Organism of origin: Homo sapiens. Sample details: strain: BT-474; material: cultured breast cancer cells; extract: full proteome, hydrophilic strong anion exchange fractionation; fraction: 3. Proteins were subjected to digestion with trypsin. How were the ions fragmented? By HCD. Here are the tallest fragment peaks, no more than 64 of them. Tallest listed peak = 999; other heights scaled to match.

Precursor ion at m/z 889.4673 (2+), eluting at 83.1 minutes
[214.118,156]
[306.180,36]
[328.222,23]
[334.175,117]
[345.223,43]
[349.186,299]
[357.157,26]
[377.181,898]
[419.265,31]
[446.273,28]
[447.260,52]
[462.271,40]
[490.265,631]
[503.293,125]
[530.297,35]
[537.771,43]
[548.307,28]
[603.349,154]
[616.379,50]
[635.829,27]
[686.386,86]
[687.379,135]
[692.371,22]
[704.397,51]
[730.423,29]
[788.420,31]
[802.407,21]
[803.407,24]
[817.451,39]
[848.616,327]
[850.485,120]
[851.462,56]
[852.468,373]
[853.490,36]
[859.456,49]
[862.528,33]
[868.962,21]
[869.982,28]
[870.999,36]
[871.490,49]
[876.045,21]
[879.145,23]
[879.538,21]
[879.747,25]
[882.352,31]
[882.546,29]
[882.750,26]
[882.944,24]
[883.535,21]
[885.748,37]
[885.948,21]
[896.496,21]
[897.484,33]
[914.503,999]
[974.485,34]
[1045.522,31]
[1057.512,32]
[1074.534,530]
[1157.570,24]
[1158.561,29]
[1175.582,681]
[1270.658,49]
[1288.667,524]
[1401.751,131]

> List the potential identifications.
[+43.0058]-LGYILTC[+57.0215]PSNLGTGLR
Est. probability: 0.99

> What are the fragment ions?
214.118  b_2
328.222  internal ILT
334.175  internal GYI
345.223  y_3
349.186  a_3
377.181  b_3
446.273  y_4
447.260  internal GYIL
462.271  a_4
490.265  b_4
503.293  y_5
537.771  y_10(2+)
603.349  b_5
616.379  y_6
635.829  y_12-H2O(2+)
686.386  b_6-H2O
692.371  y_13-H2O(2+)
704.397  b_6
730.423  y_7
817.451  y_8
896.496  y_9-H2O
897.484  y_9-NH3
914.503  y_9
1057.512  y_10-NH3
1074.534  y_10
1157.570  y_11-H2O
1158.561  y_11-NH3
1175.582  y_11
1270.658  y_12-H2O
1288.667  y_12
1401.751  y_13